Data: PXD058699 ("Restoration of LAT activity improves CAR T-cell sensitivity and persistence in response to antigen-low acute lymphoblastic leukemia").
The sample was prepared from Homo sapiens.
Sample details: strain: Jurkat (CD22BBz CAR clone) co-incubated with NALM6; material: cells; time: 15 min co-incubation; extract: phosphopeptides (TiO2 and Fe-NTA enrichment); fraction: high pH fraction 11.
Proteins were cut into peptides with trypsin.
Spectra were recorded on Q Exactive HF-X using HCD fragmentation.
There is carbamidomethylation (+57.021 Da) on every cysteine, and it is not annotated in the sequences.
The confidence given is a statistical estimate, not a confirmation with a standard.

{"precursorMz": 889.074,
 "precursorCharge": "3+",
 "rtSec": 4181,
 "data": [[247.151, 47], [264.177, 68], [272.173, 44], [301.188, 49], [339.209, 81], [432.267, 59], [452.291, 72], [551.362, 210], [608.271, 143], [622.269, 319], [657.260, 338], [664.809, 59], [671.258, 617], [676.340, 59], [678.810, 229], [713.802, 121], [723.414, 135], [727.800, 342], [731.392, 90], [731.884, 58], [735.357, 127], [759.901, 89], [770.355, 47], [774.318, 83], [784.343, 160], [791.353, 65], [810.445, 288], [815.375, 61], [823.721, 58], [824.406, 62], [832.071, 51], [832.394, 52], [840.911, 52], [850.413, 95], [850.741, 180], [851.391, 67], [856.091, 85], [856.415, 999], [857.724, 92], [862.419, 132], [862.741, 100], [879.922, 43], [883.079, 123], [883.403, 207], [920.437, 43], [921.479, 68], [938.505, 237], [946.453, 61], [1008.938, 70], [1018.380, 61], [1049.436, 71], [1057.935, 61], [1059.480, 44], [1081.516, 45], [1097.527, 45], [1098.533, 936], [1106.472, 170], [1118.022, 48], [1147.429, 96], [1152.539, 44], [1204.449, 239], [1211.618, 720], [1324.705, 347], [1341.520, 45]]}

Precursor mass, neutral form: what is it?
It comes to 2664.200 Da, via (m/z − 1.00728) × 3.

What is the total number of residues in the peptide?
Length: 23 residues.

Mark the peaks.
339.21 y(3)
452.29 y(4)
551.36 y(5)
723.41 y(7)
810.45 y(8)
938.51 y(9)
1098.53 y(10)
1211.62 y(11)
1324.71 y(12)
731.39 y(13)(2+)
759.90 y(14)(2+)
946.45 y(17)(2+)
1118.02 y(20)(2+)
264.18 b(2)
774.32 b(6)
1018.38 b(8)
1147.43 b(9)
1204.45 b(10)
1341.52 b(11)
671.26 b(11)(2+)
727.80 b(12)(2+)
784.34 b(13)(2+)
1057.94 b(18)(2+)
921.48 y(9)-17
1081.52 y(10)-17
879.92 y(16)-18(2+)
1059.48 y(19)-18(2+)
1152.54 y(21)-98(2+)
247.15 b(2)-17
432.27 b(4)-98
676.34 b(6)-98
1106.47 b(10)-98
622.27 b(11)-98(2+)
678.81 b(12)-98(2+)
735.36 b(13)-98(2+)
815.38 b(14)-98(2+)
1008.94 b(18)-98(2+)
856.42 precursor-98(3+)
883.08 precursor-18(3+)
883.40 precursor-17(3+)

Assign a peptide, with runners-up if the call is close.
TR(+6.02)S(+79.97)VEDDEEGHLICQSGDVLSAR(+6.02)
P(correct): 99%

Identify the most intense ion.
m/z 856.415, ion precursor-98(3+), the whole peptide after loss of phosphoric acid.

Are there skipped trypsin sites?
None.